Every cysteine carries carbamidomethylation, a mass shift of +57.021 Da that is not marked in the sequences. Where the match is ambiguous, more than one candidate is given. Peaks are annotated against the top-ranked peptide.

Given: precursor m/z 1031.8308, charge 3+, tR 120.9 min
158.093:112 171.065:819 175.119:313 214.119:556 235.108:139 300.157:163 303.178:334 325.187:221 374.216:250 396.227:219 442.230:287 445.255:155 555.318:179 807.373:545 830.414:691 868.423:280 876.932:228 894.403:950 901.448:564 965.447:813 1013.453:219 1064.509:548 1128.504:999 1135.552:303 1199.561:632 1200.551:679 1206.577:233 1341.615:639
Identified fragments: y1 (175.119) | y2 (303.178) | y3 (374.216) | y4 (445.255) | y7 (807.373) | y8 (894.403) | y9 (965.447) | y10 (1128.504) | y11 (1199.561) | y13 (1341.615) | b3 (214.119) | b5 (442.230) | b6 (555.318) | y1-NH3 (158.093) | y8-CH4SO (830.414) | y9-CH4SO (901.448) | y10-CH4SO (1064.509) | y11-CH4SO (1135.552) | internal-AY (235.108) | internal-AID (300.157) | internal-PLN (325.187) | internal-PLNA (396.227)
First choice: AAAIDINNTGPGDFPLNAAAAYASSQM(+15.99)AAQR
Confidence: fairly confident
Monoisotopic mass: 3092.4622 Da
Mass error: +2.7 ppm
Intensity explained: 80%
Neutral mass: 3092.471 Da
Stretches of unproven order: I4-D5, N7-A18, S25-M27

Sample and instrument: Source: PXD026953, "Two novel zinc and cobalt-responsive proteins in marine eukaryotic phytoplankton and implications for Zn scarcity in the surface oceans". Sample details: organism: Thalassiosira pseudonana; strain: CCMP1335; material: whole cells; treatment: cobalt added (no zinc); time: log phase; medium: EDTA-buffered trace metal seawater medium. Digestion of the proteins employed trypsin. Spectrometer: Q Exactive.